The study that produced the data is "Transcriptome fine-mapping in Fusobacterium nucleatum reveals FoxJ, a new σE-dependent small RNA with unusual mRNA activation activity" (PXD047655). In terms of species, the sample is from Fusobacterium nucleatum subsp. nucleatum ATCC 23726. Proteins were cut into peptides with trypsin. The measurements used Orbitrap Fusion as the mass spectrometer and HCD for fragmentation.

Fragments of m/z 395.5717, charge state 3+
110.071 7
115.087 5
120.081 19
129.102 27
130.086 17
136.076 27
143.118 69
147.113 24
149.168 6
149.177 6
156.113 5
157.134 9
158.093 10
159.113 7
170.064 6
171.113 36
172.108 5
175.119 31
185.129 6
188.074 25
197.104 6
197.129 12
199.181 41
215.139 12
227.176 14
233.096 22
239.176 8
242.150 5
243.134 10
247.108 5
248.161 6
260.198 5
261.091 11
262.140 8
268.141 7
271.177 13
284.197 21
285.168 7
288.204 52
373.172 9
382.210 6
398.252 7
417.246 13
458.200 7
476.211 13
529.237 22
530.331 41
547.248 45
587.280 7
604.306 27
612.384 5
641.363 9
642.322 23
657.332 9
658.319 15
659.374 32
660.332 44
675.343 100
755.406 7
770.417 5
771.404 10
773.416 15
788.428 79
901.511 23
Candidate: IGIILAGREDK
Confidence: 0.99
Molecular formula: C52H93N15O16
Calculated mass: 1183.6925 Da
Precursor mass error: +0.7 ppm
Backbone bonds with an ion: 7 of 10
Source protein: Phenylalanine--tRNA ligase beta subunit (pheT, D5RE82)
Position in protein: 594-604
Stretches of unproven order: I1-G2, G7-E9
Explained peaks:
675.343 → y6
788.428 → y7
143.118 → a2
171.113 → b2
129.102 → y1-H2O
604.306 → y5
147.113 → y1
901.511 → y8
284.197 → b3
130.086 → y1-NH3
658.319 → y6-NH3
771.404 → y7-NH3
373.172 → y3-H2O
657.332 → y6-H2O
262.140 → y2
587.280 → y5-NH3
285.168 → internal AGR
398.252 → internal LAGR
458.200 → internal GRED
242.150 → internal LAG
770.417 → y7-H2O